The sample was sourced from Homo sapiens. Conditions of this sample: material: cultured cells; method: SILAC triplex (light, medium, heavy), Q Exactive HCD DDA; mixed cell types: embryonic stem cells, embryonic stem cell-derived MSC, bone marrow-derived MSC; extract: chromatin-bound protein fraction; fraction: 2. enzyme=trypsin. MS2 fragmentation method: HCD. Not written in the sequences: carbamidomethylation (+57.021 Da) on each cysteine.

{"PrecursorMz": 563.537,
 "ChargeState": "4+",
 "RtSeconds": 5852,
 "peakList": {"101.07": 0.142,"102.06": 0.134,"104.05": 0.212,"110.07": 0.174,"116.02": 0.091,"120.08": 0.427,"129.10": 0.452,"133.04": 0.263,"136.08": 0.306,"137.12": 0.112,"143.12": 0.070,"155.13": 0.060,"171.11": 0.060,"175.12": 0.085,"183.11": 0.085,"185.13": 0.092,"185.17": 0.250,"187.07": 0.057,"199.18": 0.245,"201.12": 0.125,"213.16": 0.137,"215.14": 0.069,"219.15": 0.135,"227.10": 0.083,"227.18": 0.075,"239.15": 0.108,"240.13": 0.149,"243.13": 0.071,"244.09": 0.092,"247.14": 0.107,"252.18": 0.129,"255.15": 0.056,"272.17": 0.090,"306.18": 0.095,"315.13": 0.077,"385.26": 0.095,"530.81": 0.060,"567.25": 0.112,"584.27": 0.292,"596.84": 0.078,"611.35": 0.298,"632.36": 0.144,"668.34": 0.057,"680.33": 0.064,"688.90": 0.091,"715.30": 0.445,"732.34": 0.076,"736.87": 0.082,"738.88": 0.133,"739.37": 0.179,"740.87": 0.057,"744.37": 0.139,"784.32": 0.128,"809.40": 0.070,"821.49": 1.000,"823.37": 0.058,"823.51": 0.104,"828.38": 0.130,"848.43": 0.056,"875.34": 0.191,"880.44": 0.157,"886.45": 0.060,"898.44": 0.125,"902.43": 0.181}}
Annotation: imm Q = 101.07; imm E = 102.06; imm M = 104.05; imm C(cam) = 133.04; y1 = 175.12; y2-NH3 = 255.15; y2 = 272.17; y5²⁺ = 306.18; int(ADQ) = 315.13; y3 = 385.26; y9-NH3²⁺ = 530.81; b5-NH3 = 567.25; b5 = 584.27; y10²⁺ = 596.84; y5 = 611.35; y11²⁺ = 632.36; y12²⁺ = 688.90; b6 = 715.30; y7 = 821.49; b7 = 875.34
Best hit: KPNEDMCLADQKPLPELPR (0.99)
Mods: only the fixed ones | Elemental formula: C96H159N27O31S2 | Theoretical neutral mass: 2250.1137 Da | Share of listed intensity explained: 41% | Bond coverage: 10 of 18 | Protein: Bromodomain adjacent to zinc finger domain protein 2B (BAZ2B, Q9UIF8)